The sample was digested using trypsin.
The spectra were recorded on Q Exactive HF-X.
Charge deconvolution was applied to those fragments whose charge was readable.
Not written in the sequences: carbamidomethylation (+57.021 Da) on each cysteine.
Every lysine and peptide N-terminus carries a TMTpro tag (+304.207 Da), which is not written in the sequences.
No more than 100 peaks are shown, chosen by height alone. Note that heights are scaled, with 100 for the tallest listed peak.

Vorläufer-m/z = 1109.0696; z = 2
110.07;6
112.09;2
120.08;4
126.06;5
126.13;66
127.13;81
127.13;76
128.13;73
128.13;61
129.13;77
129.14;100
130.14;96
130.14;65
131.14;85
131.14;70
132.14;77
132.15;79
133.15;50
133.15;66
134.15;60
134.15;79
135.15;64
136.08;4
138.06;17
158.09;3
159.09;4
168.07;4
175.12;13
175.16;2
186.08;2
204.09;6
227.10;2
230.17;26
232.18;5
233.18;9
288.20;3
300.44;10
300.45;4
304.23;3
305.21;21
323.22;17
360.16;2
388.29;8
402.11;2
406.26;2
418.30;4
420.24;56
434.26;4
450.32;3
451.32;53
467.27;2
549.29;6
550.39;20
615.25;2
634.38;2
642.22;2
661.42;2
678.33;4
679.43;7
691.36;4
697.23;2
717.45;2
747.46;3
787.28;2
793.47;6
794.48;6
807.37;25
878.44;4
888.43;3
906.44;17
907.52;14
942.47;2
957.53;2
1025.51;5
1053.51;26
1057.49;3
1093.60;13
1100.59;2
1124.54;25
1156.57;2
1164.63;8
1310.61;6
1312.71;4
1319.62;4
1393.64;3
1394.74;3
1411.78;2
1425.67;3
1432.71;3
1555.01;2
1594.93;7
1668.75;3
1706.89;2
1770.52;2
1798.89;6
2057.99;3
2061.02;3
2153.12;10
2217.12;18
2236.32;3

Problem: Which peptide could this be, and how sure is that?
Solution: N(deam)EEEVFAWNNEVK
Estimated confidence: 99%

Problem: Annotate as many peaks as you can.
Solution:
  451.32 y1
  550.39 y2
  679.43 y3
  793.47 y4
  907.52 y5
  1093.60 y6
  1164.63 y7
  420.24 b1
  549.29 b2
  678.33 b3
  807.37 b4
  906.44 b5
  1053.51 b6
  1124.54 b7
  1310.61 b8
  661.42 y3-H2O
  888.43 b5-H2O
  878.44 a5
  1025.51 a6
  120.08 immonium F
  159.09 immonium W
  305.21 cleaved tag
  126.13 reporter
  127.13 reporter
  127.13 reporter
  128.13 reporter
  128.13 reporter
  129.13 reporter
  129.14 reporter
  130.14 reporter
  130.14 reporter
  131.14 reporter
  131.14 reporter
  132.14 reporter
  132.15 reporter
  133.15 reporter
  133.15 reporter
  134.15 reporter
  134.15 reporter
  135.15 reporter

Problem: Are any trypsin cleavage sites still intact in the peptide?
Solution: Missed sites: 0.